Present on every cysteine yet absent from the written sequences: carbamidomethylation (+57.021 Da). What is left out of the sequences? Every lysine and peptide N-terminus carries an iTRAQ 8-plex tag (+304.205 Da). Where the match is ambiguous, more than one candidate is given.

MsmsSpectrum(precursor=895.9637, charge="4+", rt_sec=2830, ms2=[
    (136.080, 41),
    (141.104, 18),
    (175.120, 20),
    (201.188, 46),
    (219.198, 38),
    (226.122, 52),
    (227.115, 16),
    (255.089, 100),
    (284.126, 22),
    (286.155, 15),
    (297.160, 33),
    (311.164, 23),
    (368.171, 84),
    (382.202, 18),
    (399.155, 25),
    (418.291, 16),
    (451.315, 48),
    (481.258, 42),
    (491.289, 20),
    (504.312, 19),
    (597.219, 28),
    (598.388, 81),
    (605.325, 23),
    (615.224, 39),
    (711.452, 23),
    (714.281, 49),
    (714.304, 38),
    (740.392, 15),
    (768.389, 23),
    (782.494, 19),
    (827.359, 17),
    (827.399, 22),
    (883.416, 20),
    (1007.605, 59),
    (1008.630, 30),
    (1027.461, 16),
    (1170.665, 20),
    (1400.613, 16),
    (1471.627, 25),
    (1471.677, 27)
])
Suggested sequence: WNYDGSSTGQAPGEDSEVILYPQAIFK
Confidence: 90%
Mods: only the fixed ones
Chemical formula: C148[13C]14H242N38[15N]2O51
Calculated monoisotopic mass: 3579.7983 Da
Precursor error: +7.6 ppm
Bonds covered: 13 of 26
Observed mass: 3579.826 Da
Peaks accounted for: y1 = 451.32 | y2 = 598.39 | y3 = 711.45 | y4 = 782.49 | y6 = 1007.61 | y6²⁺ = 504.31 | y7 = 1170.67 | b1 = 491.29 | b2 = 605.33 | b3 = 768.39 | b4 = 883.42 | b6 = 1027.46 | b10 = 1400.61 | b11 = 1471.68 | a3 = 740.39

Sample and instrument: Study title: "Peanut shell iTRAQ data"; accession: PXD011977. Sampled organism(s): Arachis hypogaea. Sample conditions: run type: fraction series; material: shell; extract: high-pH reversed-phase peptide fraction; itraq channels: mixed treatment conditions. Cleavage enzyme: trypsin. These spectra were measured on TripleTOF 5600.